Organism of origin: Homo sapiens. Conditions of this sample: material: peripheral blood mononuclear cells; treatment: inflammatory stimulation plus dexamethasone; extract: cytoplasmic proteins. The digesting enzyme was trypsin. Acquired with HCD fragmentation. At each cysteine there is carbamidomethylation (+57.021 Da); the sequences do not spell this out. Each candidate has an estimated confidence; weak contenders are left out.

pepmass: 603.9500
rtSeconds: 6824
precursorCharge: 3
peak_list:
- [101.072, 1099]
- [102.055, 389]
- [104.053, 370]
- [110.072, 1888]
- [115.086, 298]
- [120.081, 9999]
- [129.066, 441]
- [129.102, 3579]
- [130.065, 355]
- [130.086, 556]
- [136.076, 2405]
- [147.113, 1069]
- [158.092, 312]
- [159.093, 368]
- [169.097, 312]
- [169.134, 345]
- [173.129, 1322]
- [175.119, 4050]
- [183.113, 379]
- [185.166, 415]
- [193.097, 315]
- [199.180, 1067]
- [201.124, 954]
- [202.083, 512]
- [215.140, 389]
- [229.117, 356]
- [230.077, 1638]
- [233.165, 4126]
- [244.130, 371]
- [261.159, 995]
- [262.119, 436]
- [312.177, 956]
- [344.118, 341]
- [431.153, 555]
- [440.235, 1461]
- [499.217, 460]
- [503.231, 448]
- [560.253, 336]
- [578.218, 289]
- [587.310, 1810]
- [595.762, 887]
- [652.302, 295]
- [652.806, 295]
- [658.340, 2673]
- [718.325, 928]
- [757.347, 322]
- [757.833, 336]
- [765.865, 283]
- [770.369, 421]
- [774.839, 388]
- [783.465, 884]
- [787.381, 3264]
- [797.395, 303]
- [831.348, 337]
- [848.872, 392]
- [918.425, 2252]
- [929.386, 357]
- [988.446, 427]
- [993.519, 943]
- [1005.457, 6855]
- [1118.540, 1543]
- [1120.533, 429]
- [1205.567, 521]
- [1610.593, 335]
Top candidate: IFNDNSLSMEAFQHR at M+1
Conf.: toss-up
Next best: IFNDN(deam)SLSMEAFQHR (long shot); IFN(deam)DNSLSMEAFQHR (long shot)
Source protein: Signal transducer and activator of transcription 6 (STAT6, P42226) | Taxon: Homo sapiens
Fragment ions (best match):
120.08  imm F
1005.46  y8
233.17  a2
175.12  y1
787.38  y6
658.34  y5
918.43  y7
110.07  imm H
587.31  y4
230.08  int(ND)
1118.54  y9
440.24  y3
173.13  int(SL-CO)
101.07  imm Q
261.16  b2
312.18  y2
201.12  int(SL)
431.15  int(NDNS)
1205.57  y10
202.08  int(NS)
503.23  y8++
262.12  int(FN)
102.06  imm E
774.84  y13++
183.11  int(SL-H2O)
104.05  imm M
344.12  int(NDN)
158.09  y1-NH3